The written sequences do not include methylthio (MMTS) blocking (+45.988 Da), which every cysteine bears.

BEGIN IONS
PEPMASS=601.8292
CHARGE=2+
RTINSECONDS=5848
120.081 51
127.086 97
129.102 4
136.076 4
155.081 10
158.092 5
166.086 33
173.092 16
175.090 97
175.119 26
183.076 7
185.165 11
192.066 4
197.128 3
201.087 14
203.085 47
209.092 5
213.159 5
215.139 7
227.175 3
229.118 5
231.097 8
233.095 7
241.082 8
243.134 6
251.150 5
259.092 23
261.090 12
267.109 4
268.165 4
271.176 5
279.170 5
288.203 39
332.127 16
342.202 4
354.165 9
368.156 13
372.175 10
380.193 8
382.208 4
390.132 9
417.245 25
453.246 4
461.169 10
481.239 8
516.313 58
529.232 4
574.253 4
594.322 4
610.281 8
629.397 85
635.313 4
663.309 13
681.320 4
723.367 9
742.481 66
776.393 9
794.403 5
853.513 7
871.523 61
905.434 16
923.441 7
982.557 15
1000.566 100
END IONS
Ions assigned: 1000.566 [y8]; 175.090 [a2]; 629.397 [y5]; 742.481 [y6]; 871.523 [y7]; 516.313 [y4]; 203.085 [b2]; 288.203 [y2]; 175.119 [y1]; 417.245 [y3]; 259.092 [int(EE)]; 332.127 [b3]; 982.557 [y8-H2O]; 261.090 [int(ME)]; 185.165 [int(LV-CO)]; 461.169 [b4]; 372.175 [int(EEL)]; 354.165 [int(EEL-H2O)]; 390.132 [int(MEE)]; 231.097 [int(EE-CO)]; 241.082 [int(EE-H2O)]; 233.095 [int(ME-CO)]; 215.139 [int(EL-CO)]; 853.513 [y7-H2O]; 243.134 [int(EL)]; 158.092 [y1-NH3]; 271.176 [y2-NH3]; 213.159 [int(LV)]; 229.118 [int(VE)]; 342.202 [int(LVE)]; 574.253 [b5]; 227.175 [int(LL)]
Rank 1: AMEELLVELR
Assignment confidence: highly likely
Elemental formula: C52H91N13O17S
Precursor mass error: +5.1 ppm
Bond coverage: 8 of 9
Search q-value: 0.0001
Neutral mass: 1201.644 Da
Order not shown by the fragments: A1-M2

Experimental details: Sample origin: Marchantia polymorpha. Protein cleavage by trypsin. MS/MS on Orbitrap Exploris 480, fragmentation by HCD.